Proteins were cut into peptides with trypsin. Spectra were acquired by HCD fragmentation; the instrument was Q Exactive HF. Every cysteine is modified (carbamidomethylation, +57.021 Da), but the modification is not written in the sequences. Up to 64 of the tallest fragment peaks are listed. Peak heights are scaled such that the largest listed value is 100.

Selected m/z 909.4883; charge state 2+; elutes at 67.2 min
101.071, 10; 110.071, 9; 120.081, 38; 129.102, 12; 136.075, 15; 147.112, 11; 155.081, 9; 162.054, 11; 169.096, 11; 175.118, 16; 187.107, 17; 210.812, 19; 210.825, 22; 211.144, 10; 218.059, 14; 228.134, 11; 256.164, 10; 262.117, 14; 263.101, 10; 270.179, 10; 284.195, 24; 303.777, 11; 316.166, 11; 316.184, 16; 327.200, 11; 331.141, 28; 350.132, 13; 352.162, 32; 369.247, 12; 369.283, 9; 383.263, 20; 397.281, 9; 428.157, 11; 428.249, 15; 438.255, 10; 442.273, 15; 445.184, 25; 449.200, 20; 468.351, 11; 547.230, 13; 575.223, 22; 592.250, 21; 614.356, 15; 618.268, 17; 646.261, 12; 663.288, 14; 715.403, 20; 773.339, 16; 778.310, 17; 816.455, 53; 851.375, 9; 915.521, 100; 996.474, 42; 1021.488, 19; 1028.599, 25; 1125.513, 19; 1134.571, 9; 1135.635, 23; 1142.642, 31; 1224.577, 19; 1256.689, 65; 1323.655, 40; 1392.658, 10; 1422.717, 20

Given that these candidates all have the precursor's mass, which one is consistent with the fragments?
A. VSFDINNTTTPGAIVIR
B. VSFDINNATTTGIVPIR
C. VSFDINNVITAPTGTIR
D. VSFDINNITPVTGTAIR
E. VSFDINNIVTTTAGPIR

Answer: E (VSFDINNIVTTTAGPIR). Matching the b and y ions to the spectrum gives 7 for A, 7 for B, 8 for C, 8 for D and 11 for E.

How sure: secure, 99%
Fragment annotation:
* 915.521 = y(9)
* 1256.689 = y(12)
* 816.455 = y(8)
* 120.081 = F immonium
* 1142.642 = y(11)
* 1028.599 = y(10)
* 715.403 = y(7)
* 449.200 = b(4)
* 187.107 = b(2)
* 773.339 = b(7)-NH3
* 175.118 = y(1)
* 614.356 = y(6)
* 442.273 = y(4)
* 428.249 = internal NIVT
* 350.132 = internal SFD
* 327.200 = internal NIV
* 316.166 = b(3)-H2O
* 169.096 = b(2)-H2O